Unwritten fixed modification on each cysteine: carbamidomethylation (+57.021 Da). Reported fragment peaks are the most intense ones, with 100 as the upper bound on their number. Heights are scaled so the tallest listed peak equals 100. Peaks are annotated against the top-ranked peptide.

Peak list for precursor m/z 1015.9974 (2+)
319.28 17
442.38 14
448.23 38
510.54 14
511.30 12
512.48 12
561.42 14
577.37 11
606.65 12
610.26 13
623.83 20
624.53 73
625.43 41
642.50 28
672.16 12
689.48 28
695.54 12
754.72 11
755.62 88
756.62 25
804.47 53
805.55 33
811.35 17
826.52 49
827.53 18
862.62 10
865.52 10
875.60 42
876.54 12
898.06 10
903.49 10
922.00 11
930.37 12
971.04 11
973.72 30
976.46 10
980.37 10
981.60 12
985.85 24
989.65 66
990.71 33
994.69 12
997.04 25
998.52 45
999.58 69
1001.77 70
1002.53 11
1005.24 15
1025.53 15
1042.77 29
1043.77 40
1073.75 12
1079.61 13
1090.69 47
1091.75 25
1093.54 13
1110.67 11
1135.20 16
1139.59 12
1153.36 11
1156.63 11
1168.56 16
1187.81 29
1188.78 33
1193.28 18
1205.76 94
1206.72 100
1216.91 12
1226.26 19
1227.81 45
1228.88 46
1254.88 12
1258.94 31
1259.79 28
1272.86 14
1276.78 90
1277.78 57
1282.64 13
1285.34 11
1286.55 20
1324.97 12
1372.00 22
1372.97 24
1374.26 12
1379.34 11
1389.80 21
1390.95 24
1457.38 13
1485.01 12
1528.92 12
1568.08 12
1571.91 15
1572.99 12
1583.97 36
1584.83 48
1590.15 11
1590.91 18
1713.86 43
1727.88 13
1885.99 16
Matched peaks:
y3+ +GDK	319.28
y4+ +E	448.23
y5+ +I	561.42
y6+ +Q	689.48
y7+ +D	804.47
y8+ +A	875.60
y9+ +N	989.65
y10+ +T	1090.69
y11+ +D	1205.76
y12+ +A	1276.78
y13+ +L	1389.80
y13++	695.54
b4+	442.38
b6+ +SL	642.50
b7+ +L	755.62
b8+ +A	826.52
b10+ +DT	1042.77
b11+ +N	1156.63
b12+ +A	1227.81
b15+ +DQI	1583.97
y15-H2O+	1571.91
b6-H2O+	624.53
b7+ 13C	756.62
y7+ 13C	805.55
b8+ 13C	827.53
y8+ 13C	876.54
y9+ 13C	990.71
y10+ 13C	1091.75
y12+ 13C	1277.78
y15-H2O+ 13C	1572.99
Likeliest peptide: [Carbamyl]-DAVISLLADTNADQIEGDK - 0.70
Neutral mass: 2029.980 Da

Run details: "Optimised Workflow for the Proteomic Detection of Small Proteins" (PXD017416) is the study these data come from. Sample source (organism): Bacillus subtilis subsp. subtilis str. 168. Sample details: strain: 168 trp+; material: cells; extract: Lys-C digest; method: LTQ Orbitrap Elite, CID. The fragmentation method was CID. Low-resolution MS/MS; allow 0.5 m/z on fragment masses.